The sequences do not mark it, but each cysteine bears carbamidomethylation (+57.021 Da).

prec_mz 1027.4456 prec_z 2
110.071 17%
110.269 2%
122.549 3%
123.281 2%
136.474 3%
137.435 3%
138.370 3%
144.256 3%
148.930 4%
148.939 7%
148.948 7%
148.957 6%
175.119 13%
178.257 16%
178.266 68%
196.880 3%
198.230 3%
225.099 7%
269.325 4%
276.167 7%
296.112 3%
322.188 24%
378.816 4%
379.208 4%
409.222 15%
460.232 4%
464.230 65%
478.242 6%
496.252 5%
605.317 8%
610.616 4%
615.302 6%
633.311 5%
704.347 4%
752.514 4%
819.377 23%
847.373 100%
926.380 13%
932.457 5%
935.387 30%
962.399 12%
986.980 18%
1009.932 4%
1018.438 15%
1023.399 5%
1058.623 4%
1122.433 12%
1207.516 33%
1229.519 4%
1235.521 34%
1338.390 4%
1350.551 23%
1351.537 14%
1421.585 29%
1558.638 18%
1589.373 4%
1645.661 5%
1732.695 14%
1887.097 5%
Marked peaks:
175.119  y1+
276.167  y2+
464.230  y4+
847.373  y8+
962.399  y9+
1122.433  y10+
1235.521  y11+
1350.551  y12+
1421.585  y13+
1558.638  y14+
1645.661  y15+
1732.695  y16+
935.387  y17++
322.188  b3+
409.222  b4+
496.252  b5+
633.311  b6+
704.347  b7+
819.377  b8+
932.457  b9+
1207.516  b11+
926.380  y17-H2O++
478.242  b5-H2O+
615.302  b6-H2O+
605.317  a6+
1018.438  prec-H2O++
225.099  internal HS
110.071  imm H
Rank 1: IAHSSHADLCDGPNDGMTR, secure
Modifications: only the fixed ones
Monoisotopic mass: 2052.8742 Da
Bonds covered: 13 of 18
Observed mass: 2052.877 Da
Residues whose order the peaks leave open: I1-A2, G12-D15, G16-M17

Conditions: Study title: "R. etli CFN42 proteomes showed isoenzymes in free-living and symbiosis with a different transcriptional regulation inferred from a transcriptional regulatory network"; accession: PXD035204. The sample comes from Rhizobium etli CFN 42. Sample details: strain: CFN42; material: free-living cells; setting: free-living culture; time: 6 h growth; medium: minimal medium with ammonium chloride and succinate. The sample was digested using trypsin. The peptide ions were fragmented by HCD; the mass spectrometer was LTQ.